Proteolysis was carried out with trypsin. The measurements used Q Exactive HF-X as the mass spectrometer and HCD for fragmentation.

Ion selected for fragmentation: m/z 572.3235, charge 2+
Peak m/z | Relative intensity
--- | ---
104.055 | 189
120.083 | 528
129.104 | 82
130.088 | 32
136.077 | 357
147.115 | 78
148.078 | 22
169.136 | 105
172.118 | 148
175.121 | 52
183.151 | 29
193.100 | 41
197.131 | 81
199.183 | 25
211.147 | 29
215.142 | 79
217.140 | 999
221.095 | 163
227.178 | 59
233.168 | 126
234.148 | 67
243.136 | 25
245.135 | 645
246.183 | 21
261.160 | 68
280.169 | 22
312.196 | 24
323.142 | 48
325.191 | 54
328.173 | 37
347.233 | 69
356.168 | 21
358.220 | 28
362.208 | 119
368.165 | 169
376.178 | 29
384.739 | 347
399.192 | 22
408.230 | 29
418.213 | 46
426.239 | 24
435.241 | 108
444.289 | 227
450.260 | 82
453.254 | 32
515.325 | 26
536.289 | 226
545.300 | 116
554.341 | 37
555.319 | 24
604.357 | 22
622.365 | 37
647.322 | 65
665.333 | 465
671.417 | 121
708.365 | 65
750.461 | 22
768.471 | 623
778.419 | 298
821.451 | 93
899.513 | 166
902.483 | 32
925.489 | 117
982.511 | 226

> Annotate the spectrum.
147.12 y1
246.18 y2
347.23 y3
444.29 y4
515.33 y5
671.42 y7
768.47 y8
384.74 y8++
899.51 y9
450.26 y9++
245.14 b2
376.18 b3
129.10 y1-H2O
130.09 y1-NH3
554.34 y6-H2O
555.32 y6-NH3
750.46 y8-H2O
217.14 a2
169.14 int. PV-CO
197.13 int. PV
325.19 int. PVGA
328.17 int. MPV
104.06 immonium M

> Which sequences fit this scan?
* MIMPVGAPTVK (0.99)

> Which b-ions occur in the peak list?
b2 and b3.

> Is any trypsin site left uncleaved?
No missed sites.